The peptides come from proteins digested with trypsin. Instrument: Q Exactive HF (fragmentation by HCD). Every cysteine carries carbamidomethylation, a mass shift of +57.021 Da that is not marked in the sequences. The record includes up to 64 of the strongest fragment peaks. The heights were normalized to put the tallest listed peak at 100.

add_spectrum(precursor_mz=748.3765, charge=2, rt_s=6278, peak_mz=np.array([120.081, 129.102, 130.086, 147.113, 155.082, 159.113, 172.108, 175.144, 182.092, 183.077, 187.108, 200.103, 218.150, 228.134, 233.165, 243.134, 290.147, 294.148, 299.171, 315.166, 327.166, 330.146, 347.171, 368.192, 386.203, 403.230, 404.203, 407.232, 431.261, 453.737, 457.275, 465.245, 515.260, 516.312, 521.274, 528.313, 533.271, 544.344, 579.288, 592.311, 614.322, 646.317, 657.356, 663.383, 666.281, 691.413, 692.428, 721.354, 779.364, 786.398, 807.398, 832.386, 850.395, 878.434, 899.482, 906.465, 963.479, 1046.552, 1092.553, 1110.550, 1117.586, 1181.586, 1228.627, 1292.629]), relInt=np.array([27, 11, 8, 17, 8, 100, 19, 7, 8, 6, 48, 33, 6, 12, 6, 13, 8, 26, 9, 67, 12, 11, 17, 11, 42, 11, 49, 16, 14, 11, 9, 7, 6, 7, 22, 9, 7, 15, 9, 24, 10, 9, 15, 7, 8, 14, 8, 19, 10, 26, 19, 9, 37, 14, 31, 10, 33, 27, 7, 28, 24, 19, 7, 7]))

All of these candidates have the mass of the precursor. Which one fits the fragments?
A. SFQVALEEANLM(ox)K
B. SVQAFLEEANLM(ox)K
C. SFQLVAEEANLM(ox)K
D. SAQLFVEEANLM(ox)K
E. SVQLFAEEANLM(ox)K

Selected: B, SVQAFLEEANLM(ox)K.

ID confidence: 0.99
Peaks accounted for: {"y1 +K": 147.113, "y2 +M(ox)": 294.148, "y3 +L": 407.232, "y4 +N": 521.274, "y5 +A": 592.311, "y6 +E": 721.354, "y7 +E": 850.395, "y8 +L": 963.479, "y9 +F": 1110.550, "y10 +A": 1181.586, "b2 +SV": 187.108, "b3 +Q": 315.166, "b4 +A": 386.203, "b5 +F": 533.271, "y1-H2O": 129.102, "y1-NH3": 130.086, "y4-CH4SO": 457.275, "y5-CH4SO": 528.313, "y6-CH4SO": 657.356, "y7-CH4SO": 786.398, "y7-H2O": 832.386, "y8-CH4SO": 899.482, "y9-CH4SO": 1046.552, "y10-CH4SO": 1117.586, "y11-NH3": 1292.629, "y11-H2O(2+)": 646.317, "b4-H2O": 368.192, "b5-H2O": 515.260, "a2": 159.113, "internal-QA-CO": 172.108, "internal-QA": 200.103, "internal-VQ": 228.134, "internal-LE": 243.134, "internal-VQA": 299.171, "internal-QAF": 347.171, "imm(F)": 120.081}